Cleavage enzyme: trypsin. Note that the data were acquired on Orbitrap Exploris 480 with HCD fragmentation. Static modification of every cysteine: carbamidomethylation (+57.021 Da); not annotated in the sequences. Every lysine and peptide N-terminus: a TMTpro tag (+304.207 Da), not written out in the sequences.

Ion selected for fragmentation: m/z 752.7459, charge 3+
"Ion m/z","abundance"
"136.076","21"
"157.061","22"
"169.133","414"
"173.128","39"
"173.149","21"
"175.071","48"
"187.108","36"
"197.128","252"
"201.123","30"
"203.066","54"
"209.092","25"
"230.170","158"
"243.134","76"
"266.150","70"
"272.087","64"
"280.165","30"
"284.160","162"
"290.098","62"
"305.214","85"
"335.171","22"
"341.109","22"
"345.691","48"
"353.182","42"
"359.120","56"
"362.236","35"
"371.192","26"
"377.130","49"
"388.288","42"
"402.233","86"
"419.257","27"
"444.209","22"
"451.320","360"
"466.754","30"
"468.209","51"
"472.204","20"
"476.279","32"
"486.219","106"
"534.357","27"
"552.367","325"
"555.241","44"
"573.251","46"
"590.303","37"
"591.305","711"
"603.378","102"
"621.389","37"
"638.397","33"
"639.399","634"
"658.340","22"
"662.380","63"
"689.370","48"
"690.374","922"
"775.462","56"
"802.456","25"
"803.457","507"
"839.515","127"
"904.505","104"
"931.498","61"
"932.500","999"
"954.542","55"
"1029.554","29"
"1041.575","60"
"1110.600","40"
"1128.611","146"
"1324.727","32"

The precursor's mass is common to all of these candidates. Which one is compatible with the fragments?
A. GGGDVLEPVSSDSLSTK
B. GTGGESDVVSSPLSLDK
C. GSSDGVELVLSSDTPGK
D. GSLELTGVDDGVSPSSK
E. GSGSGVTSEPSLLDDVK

A; GGGDVLEPVSSDSLSTK. How many b and y ions does each candidate match? 16 for A, 2 for B, 3 for C, 2 for D and 2 for E.

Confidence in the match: very high, 99%
Identified fragments:
932.50	b7
690.37	b5
591.31	b4
639.40	y3
803.46	b6
169.13	internal PV-CO
451.32	y1
552.37	y2
197.13	internal PV
284.16	internal PVS
1128.61	b9
839.52	y5
486.22	internal PVSSD
904.51	a7
305.21	tag ion
243.13	internal LE
266.15	internal PVS-H2O
272.09	internal SSD-H2O
662.38	a5
290.10	internal SSD
1041.58	y7
775.46	a6
954.54	y6
203.07	internal SD
377.13	internal SSDS
175.07	internal SS
573.25	internal PVSSDS
173.13	internal SL-CO
621.39	y3-H2O
187.11	internal VS
362.24	b1
476.28	b3
1324.73	y10
201.12	internal SL
1029.55	b8
534.36	y2-H2O
419.26	b2
371.19	internal PVSS
157.06	internal SS-H2O